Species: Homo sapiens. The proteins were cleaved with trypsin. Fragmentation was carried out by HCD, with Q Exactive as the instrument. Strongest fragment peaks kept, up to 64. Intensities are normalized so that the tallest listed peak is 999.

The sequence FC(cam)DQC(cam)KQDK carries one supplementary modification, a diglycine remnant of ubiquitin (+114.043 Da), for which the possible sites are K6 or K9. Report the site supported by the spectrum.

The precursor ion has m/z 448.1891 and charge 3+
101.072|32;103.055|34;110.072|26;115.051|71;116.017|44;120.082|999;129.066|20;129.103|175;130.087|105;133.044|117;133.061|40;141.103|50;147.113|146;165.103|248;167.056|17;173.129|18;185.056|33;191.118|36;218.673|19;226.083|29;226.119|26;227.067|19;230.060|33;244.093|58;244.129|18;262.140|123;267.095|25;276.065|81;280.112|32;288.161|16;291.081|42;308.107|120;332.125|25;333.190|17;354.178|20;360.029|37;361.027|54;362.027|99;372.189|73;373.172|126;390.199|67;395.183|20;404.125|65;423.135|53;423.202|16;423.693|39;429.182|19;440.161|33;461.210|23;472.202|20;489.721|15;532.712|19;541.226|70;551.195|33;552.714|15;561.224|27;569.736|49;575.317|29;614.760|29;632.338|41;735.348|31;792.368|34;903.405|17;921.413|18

With the modification on K6 there is a fit to y1 at 147.113, y2 at 262.140 and y3 at 390.199; with it on K9 there is not. The residue carrying it is K6: FC(cam)DQC(cam)K(gg)QDK.

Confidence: firm, 99%
Ion assignments: 147.113 is y1, 262.140 is y2, 390.199 is y3, 632.338 is y4, 792.368 is y5, 308.107 is b2, 423.135 is b3, 551.195 is b4, 129.103 is y1-18, 130.087 is y1-17, 244.129 is y2-18, 372.189 is y3-18, 373.172 is y3-17, 903.405 is y6-17, 280.112 is a2, 244.093 is DQ internal, 276.065 is C(cam)D internal, 404.125 is C(cam)DQ internal, 101.072 is imm Q, 120.082 is imm F, 133.044 is imm C(cam)